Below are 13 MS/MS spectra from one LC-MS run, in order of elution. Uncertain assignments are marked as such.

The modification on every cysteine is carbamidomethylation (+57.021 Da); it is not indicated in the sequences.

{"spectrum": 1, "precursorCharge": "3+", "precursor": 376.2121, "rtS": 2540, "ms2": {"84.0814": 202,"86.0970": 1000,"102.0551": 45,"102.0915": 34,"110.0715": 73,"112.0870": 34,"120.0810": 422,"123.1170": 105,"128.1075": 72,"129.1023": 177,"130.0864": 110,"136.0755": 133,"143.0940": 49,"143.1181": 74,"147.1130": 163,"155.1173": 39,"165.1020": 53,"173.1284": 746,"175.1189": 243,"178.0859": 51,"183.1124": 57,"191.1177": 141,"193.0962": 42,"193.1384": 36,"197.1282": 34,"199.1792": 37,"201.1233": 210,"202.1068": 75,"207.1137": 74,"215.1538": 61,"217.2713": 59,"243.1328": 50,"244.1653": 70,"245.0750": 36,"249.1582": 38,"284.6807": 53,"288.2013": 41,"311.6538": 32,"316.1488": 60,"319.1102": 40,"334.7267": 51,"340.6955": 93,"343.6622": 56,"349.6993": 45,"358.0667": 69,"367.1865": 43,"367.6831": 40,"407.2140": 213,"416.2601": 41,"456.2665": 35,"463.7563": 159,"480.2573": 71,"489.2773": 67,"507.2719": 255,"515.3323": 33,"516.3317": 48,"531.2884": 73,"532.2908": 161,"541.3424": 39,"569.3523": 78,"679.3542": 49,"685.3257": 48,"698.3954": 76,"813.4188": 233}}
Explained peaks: 147.11 is y1 | 456.27 is y3 | 569.35 is y4 | 698.40 is y5 | 349.70 is y5++ | 813.42 is y6 | 407.21 is y6++ | 463.76 is y7++ | 507.27 is y8++ | 201.12 is b2 | 129.10 is y1-H2O | 130.09 is y1-NH3 | 340.70 is y5-H2O++ | 183.11 is b2-H2O | 173.13 is a2 | 243.13 is int(EL) | 245.08 is int(DE) | 316.15 is int(SLD) | 84.08 is imm. K-NH3 | 86.10 is imm. L/I | 102.06 is imm. E | 110.07 is imm. H | 112.09 is imm. R-NH3
What it could be:
* LSLDELH(ox)RK 75%

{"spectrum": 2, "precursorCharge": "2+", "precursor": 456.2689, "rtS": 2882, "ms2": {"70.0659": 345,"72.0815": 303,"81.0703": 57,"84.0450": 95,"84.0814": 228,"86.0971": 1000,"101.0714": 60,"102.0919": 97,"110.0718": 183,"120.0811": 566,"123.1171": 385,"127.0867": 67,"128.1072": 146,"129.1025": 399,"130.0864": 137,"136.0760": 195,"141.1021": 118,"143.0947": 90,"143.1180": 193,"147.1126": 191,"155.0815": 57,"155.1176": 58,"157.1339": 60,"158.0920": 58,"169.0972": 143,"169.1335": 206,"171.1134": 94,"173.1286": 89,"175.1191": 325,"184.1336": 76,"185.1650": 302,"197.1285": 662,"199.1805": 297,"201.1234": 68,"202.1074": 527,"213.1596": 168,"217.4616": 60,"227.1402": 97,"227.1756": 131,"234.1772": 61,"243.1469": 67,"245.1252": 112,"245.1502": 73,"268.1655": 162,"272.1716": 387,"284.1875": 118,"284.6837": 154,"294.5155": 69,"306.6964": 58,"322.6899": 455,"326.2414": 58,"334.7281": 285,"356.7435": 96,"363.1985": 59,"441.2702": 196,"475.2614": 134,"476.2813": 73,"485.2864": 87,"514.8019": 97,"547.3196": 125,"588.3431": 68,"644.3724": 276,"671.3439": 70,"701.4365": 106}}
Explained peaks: 175.12 is y1 | 363.20 is y3 | 476.28 is y4 | 547.32 is y5 | 644.37 is y6 | 322.69 is y6++ | 197.13 is b2 | 268.17 is b3 | 158.09 is y1-NH3 | 245.13 is y2-NH3 | 169.13 is a2 | 70.07 is imm. P | 86.10 is imm. L/I
What it could be:
* (+26)-LGAPALTSR 80%

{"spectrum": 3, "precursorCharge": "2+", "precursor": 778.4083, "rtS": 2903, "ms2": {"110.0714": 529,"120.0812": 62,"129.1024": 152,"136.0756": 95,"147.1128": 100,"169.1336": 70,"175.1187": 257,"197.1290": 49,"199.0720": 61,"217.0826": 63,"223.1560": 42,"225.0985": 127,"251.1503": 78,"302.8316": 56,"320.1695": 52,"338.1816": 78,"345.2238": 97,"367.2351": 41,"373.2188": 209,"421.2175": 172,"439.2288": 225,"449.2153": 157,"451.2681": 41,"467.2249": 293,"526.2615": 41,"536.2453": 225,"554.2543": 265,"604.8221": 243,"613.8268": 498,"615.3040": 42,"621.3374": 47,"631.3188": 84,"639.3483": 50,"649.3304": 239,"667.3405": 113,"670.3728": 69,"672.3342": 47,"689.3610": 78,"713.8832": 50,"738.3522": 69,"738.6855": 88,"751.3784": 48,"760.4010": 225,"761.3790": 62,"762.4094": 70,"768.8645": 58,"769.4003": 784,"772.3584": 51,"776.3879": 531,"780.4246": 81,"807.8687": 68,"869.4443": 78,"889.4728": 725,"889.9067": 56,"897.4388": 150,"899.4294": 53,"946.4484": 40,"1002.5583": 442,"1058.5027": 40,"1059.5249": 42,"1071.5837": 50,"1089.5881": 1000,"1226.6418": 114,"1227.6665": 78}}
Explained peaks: 175.12 is y1 | 345.22 is y3 | 689.36 is y6 | 776.39 is y7 | 889.47 is y8 | 1002.56 is y9 | 1089.59 is y10 | 1226.64 is y11 | 613.83 is y11++ | 670.37 is y12++ | 713.88 is y13++ | 217.08 is b2 | 467.22 is b4 | 554.25 is b5 | 667.34 is b6 | 780.42 is b7 | 672.33 is y6-NH3 | 1071.58 is y10-H2O | 604.82 is y11-H2O++ | 199.07 is b2-H2O | 449.22 is b4-H2O | 536.25 is b5-H2O | 649.33 is b6-H2O | 762.41 is b7-H2O | 439.23 is a4 | 526.26 is a5 | 639.35 is a6 | 769.40 is parent-H2O++ | 223.16 is int(LH-CO) | 225.10 is int(HS) | 251.15 is int(LH) | 320.17 is int(SLH-H2O) | 338.18 is int(SLH) | 451.27 is int(LHSI) | 110.07 is imm. H
What it could be:
* ESLHSIISNTEAVR 99%
Error: +1.2 ppm | Bond coverage: 10 of 13 | Protein: Heat shock protein 75 kDa, mitochondrial (Trap1, Q9CQN1) | Position in protein: 71-84 | Protein's organism: Mus musculus

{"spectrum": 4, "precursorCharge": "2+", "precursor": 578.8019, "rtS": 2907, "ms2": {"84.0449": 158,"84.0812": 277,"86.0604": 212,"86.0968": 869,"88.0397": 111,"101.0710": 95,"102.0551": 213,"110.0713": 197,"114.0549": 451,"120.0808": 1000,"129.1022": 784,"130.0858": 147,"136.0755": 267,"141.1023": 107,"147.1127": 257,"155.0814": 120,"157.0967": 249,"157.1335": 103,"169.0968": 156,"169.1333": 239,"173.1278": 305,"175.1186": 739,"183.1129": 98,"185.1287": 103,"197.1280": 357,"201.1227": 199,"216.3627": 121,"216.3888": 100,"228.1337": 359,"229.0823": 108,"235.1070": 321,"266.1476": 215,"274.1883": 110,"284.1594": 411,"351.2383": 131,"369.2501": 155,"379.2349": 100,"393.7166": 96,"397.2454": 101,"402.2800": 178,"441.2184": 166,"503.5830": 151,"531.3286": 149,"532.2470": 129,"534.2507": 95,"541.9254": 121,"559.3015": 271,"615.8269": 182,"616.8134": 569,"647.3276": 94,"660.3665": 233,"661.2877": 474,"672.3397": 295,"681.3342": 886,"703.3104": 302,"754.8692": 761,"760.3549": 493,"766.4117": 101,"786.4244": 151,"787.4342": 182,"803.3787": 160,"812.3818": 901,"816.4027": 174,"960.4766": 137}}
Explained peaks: 175.12 is y1 | 532.25 is y4 | 661.29 is y5 | 760.35 is y6 | 960.48 is y8 | 197.13 is b2 | 284.16 is b3 | 397.25 is b4 | 266.15 is b3-H2O | 379.23 is b4-H2O | 169.13 is a2 | 369.25 is a4 | 84.04 is imm. E-H2O | 86.10 is imm. L/I | 102.06 is imm. E
What it could be:
* (+26)-LGSLVENNER 80%

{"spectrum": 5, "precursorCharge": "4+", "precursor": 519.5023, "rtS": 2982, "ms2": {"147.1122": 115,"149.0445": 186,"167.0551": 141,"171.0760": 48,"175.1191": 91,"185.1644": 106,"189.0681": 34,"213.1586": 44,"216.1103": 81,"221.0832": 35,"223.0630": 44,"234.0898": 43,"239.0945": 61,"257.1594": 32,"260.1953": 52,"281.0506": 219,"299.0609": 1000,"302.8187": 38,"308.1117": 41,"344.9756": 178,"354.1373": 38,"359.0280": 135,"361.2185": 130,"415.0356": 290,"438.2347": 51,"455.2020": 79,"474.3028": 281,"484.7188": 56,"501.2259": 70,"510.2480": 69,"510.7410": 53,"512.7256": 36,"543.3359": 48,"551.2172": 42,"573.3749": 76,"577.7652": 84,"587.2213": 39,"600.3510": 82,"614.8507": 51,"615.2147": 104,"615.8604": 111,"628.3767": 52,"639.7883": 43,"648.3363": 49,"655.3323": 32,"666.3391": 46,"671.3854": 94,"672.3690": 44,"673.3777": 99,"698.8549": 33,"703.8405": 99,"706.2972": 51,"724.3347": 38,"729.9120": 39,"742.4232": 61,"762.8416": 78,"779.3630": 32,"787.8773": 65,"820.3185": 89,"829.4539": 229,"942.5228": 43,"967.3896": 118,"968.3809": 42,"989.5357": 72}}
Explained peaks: no ion series assigned
What it could be: no confident match

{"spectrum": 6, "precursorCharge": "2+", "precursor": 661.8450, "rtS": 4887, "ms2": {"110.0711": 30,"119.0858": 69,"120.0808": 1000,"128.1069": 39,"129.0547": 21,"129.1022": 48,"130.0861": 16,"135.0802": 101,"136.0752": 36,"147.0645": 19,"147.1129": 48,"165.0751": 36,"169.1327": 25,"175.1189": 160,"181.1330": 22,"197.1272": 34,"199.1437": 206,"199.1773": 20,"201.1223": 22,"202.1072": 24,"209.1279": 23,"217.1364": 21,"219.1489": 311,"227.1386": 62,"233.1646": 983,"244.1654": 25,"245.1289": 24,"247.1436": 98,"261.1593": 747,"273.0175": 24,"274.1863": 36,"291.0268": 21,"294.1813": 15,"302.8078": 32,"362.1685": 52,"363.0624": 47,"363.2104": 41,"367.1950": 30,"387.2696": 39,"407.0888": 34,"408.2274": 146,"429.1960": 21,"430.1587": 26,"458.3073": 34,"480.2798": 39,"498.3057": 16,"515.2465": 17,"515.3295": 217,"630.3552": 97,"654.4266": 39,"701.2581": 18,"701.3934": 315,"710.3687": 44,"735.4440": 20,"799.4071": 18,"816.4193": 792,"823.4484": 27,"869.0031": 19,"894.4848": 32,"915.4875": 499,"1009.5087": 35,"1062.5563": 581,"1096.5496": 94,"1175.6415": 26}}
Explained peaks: 147.11 is y1 | 367.20 is y3 | 480.28 is y4 | 710.37 is y6 | 823.45 is y7 | 894.48 is y8 | 1009.51 is y9 | 1096.55 is y10 | 227.14 is b2 | 429.20 is b4 | 129.10 is y1-H2O | 130.09 is y1-NH3 | 209.13 is b2-H2O | 199.14 is a2 | 136.08 is imm. Y
What it could be:
* (ac)-ALSDALTELGYK 40%

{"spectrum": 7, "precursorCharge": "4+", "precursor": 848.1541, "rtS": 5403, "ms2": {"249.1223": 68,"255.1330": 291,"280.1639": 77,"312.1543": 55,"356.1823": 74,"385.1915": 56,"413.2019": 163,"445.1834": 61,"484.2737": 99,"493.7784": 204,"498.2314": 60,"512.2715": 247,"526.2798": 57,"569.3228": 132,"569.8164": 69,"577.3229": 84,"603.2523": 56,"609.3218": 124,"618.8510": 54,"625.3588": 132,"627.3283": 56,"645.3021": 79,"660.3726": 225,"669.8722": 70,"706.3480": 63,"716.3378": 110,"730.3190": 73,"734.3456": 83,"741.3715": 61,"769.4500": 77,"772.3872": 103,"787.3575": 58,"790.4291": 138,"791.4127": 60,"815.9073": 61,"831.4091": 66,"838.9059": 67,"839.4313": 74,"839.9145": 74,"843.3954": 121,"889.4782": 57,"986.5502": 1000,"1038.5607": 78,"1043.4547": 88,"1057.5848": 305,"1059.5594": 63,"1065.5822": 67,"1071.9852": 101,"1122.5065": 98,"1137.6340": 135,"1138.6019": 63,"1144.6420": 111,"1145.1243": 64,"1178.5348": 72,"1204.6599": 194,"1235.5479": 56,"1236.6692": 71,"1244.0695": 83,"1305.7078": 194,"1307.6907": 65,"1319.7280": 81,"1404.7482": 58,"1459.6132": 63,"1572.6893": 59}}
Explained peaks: 1459.61 is y11 | 730.32 is y11++ | 1572.69 is y12 | 843.40 is y13++ | 1071.99 is y17++ | 1122.51 is y18++ | 526.28 is b5 | 627.33 is b6 | 1235.55 is y20-NH3++ | 312.15 is b3-H2O | 609.32 is b6-H2O | 772.39 is b7-H2O
What it could be:
* (ac)-LSSPVTYIDQTDDNIIIETLNHEHYECK 35%

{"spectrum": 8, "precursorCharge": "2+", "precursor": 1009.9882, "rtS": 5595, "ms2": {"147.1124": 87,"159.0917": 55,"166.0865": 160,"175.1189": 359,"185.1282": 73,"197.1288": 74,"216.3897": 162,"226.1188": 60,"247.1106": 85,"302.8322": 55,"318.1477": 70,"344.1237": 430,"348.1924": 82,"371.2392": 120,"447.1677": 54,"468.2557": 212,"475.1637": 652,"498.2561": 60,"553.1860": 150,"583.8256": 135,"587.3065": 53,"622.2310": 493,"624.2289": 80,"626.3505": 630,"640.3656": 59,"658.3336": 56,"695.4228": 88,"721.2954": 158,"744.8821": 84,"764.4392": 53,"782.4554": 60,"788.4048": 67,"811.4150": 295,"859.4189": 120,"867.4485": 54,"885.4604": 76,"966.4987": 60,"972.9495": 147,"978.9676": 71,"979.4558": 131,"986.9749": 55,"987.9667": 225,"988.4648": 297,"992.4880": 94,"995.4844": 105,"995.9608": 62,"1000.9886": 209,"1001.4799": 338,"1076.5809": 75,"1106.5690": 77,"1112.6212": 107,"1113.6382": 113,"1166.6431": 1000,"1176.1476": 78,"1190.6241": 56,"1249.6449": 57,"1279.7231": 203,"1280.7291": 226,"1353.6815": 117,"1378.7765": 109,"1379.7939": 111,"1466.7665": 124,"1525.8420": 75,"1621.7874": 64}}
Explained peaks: 175.12 is y1 | 371.24 is y3 | 695.42 is y6 | 782.46 is y7 | 1076.58 is y9 | 1190.62 is y10 | 1353.68 is y11 | 1466.77 is y12 | 553.19 is b5 | 468.26 is y4-NH3 | 764.44 is y7-H2O | 587.31 is y10-NH3++ | 1000.99 is parent-H2O++ | 1001.48 is parent-NH3++
What it could be:
* ATENDIYNFFSPLNPVR plus a sodium ion in place of a proton (+21.982 Da), site not determined 90%

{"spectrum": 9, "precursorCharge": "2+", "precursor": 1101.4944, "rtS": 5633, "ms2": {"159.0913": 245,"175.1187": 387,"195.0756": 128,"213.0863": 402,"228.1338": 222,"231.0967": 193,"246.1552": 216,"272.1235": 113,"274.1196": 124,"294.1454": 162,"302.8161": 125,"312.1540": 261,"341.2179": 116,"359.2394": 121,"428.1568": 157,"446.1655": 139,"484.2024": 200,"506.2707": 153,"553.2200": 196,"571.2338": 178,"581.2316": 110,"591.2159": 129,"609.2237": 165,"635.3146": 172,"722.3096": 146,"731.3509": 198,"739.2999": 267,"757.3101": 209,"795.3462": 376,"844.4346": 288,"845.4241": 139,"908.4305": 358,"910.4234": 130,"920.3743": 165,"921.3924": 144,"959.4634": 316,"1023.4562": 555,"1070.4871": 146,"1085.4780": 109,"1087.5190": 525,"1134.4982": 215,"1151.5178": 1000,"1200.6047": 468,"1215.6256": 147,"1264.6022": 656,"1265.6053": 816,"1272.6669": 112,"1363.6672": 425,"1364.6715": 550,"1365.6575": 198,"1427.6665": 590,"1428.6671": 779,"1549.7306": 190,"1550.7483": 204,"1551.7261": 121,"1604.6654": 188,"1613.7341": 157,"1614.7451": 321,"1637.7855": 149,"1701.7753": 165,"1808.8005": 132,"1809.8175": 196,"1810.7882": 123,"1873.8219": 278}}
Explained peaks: 175.12 is y1 | 246.16 is y2 | 359.24 is y3 | 506.27 is y4 | 635.31 is y5 | 795.35 is y6 | 908.43 is y7 | 1023.46 is y8 | 1151.52 is y9 | 1264.60 is y10 | 1427.67 is y11 | 1613.73 is y12 | 231.10 is b2 | 731.35 is y6-CH4SO | 844.43 is y7-CH4SO | 959.46 is y8-CH4SO | 1087.52 is y9-CH4SO | 1134.50 is y9-NH3 | 1200.60 is y10-CH4SO | 1363.67 is y11-CH4SO | 213.09 is b2-H2O | 312.15 is b3-H2O | 484.20 is b5-H2O | 571.23 is b6-H2O | 757.31 is b7-H2O | 920.37 is b8-H2O | 272.12 is int(VN(deam)G) | 274.12 is int(SW) | 446.17 is int(N(deam)GSW) | 159.09 is imm. W | 1265.61 is y10 isotope | 1364.67 is y11-CH4SO isotope | 1428.67 is y11 isotope
What it could be:
* ETVN(deam)GSWYIQDLCEM(ox)LAR 95%
Error: -1.2 ppm | Bond coverage: 13 of 17 | Protein: Caspase-6 (Casp6, O08738) | Position in protein: 203-220 | Protein's organism: Mus musculus

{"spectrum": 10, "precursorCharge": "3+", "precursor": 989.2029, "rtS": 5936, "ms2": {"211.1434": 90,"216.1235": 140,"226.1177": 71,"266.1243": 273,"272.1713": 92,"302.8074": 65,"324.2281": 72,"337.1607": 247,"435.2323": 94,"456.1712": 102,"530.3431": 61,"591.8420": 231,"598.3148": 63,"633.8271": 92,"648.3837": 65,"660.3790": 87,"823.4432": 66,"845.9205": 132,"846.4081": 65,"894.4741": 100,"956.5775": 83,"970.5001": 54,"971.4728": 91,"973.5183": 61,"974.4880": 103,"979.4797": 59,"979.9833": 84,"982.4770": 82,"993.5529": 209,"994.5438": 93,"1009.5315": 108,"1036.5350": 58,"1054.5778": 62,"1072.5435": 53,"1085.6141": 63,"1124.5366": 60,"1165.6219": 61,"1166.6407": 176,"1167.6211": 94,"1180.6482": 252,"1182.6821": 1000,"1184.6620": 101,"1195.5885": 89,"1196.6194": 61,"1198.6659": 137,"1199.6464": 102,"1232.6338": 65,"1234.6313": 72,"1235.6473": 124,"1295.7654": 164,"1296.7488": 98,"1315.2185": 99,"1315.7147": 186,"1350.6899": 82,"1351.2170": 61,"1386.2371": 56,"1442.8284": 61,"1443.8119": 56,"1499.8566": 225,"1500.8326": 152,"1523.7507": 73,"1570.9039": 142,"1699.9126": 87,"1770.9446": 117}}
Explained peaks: 530.34 is y4 | 956.58 is y8 | 1085.61 is y9 | 1182.68 is y10 | 591.84 is y10++ | 1295.77 is y11 | 648.38 is y11++ | 1442.83 is y12 | 1499.86 is y13 | 1570.90 is y14 | 1699.91 is y15 | 1770.94 is y16 | 1315.22 is y23++ | 1386.24 is y25++ | 266.12 is b3 | 337.16 is b4 | 660.38 is b7 | 823.44 is b8 | 894.47 is b9 | 993.55 is b10 | 598.31 is b11++ | 633.83 is b12++ | 1523.75 is b15 | 211.14 is int(PI) | 324.23 is int(PIL) | 1315.71 is y23++ isotope
What it could be:
* GHAAPILYAVW(ox)AEAGFLPEAELLNLRK 75%

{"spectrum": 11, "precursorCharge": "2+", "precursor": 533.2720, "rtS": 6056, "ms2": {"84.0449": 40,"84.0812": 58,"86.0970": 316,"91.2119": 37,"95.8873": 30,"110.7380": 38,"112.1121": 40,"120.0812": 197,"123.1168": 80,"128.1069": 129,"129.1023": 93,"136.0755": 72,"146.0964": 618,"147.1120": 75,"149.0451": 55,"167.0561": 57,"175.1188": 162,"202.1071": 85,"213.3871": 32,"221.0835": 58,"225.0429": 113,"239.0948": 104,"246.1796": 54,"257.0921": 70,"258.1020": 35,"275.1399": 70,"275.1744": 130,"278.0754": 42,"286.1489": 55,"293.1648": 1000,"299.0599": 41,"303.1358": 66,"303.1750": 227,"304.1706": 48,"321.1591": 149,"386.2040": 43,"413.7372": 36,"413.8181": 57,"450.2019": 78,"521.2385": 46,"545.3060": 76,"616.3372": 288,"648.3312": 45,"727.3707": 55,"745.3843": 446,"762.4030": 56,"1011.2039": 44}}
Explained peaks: 175.12 is y1 | 303.18 is y2 | 545.31 is y4 | 616.34 is y5 | 745.38 is y6 | 321.16 is b2 | 450.20 is b3 | 521.24 is b4 | 286.15 is y2-NH3 | 727.37 is y6-H2O | 146.10 is a1 | 293.16 is a2 | 84.04 is imm. E-H2O | 86.10 is imm. L/I | 120.08 is imm. F
What it could be:
* (+26)-FFEALEQR 80%

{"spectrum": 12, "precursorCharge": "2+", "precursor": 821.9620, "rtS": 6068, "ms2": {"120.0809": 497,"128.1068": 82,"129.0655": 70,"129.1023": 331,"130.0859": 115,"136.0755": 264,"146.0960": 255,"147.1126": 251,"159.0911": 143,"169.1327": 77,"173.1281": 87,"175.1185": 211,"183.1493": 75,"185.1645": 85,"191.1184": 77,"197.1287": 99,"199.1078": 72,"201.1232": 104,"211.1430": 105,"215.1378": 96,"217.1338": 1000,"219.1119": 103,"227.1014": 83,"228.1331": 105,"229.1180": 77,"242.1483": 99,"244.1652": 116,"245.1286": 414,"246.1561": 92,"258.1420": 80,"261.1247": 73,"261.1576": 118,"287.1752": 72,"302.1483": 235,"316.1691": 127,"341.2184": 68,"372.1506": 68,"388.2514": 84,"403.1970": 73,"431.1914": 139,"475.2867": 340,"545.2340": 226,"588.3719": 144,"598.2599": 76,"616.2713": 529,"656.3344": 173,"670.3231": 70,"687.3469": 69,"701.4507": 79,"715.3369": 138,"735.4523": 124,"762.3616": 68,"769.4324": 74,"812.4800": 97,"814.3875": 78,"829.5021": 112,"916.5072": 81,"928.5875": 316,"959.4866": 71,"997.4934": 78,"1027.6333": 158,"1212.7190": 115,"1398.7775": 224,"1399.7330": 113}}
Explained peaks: 147.11 is y1 | 388.25 is y3 | 475.29 is y4 | 588.37 is y5 | 701.45 is y6 | 829.50 is y7 | 928.59 is y8 | 1027.63 is y9 | 1212.72 is y11 | 1398.78 is y13 | 245.13 is b2 | 302.15 is b3 | 431.19 is b4 | 545.23 is b5 | 616.27 is b6 | 715.34 is b7 | 129.10 is y1-H2O | 130.09 is y1-NH3 | 258.14 is y2-NH3 | 812.48 is y7-NH3 | 598.26 is b6-H2O | 217.13 is a2 | 403.20 is a4 | 687.35 is a7 | 173.13 is int(IS-CO) | 201.12 is int(IS) | 228.13 is int(VQ) | 242.15 is int(QL) | 341.22 is int(VQL) | 372.15 is int(GENA) | 120.08 is imm. F
What it could be:
* (+26)-AFGENAVVQLISLQK 90%
Error: +0.3 ppm | Bond coverage: 12 of 14 | Protein: von Willebrand factor A domain-containing protein 5A (Vwa5a, Q99KC8) | Position in protein: 682-696 | Protein's organism: Mus musculus

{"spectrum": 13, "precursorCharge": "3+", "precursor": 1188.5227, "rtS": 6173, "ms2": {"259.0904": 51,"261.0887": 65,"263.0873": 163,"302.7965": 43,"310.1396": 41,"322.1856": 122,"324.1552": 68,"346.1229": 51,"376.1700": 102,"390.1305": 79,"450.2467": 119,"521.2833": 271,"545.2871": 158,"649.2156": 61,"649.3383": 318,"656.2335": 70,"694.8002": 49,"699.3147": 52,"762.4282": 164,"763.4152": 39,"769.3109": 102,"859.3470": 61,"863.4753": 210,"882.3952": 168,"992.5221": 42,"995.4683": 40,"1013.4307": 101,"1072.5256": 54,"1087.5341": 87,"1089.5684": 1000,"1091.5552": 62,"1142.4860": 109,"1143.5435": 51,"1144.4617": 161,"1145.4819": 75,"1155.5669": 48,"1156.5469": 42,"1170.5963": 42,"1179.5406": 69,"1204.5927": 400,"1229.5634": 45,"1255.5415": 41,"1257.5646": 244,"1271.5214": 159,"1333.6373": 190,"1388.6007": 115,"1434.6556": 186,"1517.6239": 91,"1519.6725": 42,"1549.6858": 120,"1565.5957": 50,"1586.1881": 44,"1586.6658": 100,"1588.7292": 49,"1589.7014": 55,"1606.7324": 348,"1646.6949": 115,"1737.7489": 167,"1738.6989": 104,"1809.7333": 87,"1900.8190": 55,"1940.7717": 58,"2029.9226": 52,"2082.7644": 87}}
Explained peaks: 322.19 is y2 | 450.25 is y3 | 521.28 is y4 | 649.34 is y5 | 762.43 is y6 | 863.48 is y7 | 992.52 is y8 | 1089.57 is y9 | 545.29 is y9++ | 1204.59 is y10 | 1333.64 is y11 | 1549.69 is y13 | 1606.73 is y14 | 263.09 is b2 | 376.17 is b3 | 699.31 is b6 | 859.35 is b7 | 1144.46 is b10 | 1257.56 is b11 | 1388.60 is b12 | 1517.62 is b13 | 1646.69 is b14 | 1809.73 is b15 | 1072.53 is y9-NH3 | 1588.73 is y14-H2O | 1589.70 is y14-NH3 | 1229.56 is a11 | 259.09 is int(EE) | 261.09 is int(ME) | 324.16 is int(PPE) | 346.12 is int(DTE) | 390.13 is int(MEE) | 656.23 is int(PPECGD)
What it could be:
* MMLPPECGDLLMEEYM(ox)GDTEDPETLQAQFR picked at isotope +1 70%
* MMLPPECGDLLM(ox)EEYMGDTEDPETLQAQFR picked at isotope +1 20%
Positional isomers that this scan does not fully resolve.
Protein: Pyrethroid hydrolase Ces2e (Ces2e, Q8BK48) | Position in protein: 379-408 | Protein's organism: Mus musculus

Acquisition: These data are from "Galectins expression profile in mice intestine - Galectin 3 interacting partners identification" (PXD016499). The sample derives from Mus musculus. Experimental condition: strain: C57BL/6; material: jejunum enterocytes. The proteins underwent trypsin digestion. Fragmentation | HCD.